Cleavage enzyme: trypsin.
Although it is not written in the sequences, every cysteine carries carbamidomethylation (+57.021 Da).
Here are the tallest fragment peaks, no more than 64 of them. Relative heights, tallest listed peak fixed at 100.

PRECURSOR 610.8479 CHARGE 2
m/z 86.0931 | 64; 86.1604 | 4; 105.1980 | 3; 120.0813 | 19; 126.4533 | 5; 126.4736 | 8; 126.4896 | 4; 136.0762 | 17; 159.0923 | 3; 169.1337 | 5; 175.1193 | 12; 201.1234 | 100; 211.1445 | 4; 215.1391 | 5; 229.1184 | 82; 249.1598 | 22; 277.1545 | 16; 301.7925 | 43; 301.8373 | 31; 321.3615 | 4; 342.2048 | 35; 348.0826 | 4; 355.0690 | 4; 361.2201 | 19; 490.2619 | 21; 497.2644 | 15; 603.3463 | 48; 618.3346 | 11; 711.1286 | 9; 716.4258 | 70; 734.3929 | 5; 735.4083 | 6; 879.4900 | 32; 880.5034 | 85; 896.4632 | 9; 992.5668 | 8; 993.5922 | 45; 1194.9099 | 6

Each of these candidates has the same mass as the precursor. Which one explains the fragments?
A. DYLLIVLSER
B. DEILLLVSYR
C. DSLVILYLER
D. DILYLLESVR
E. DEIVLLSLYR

D, that is, DILYLLESVR.

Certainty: 99%
Peak labels: immonium Y (136.08) | y1 (175.12) | a2 (201.12) | b2 (229.12) | internal LY-CO (249.16) | internal LY (277.15) | b3 (342.20) | y3 (361.22) | y4 (490.26) | y5 (603.35) | y6 (716.43) | y7 (879.49) | y8 (992.57)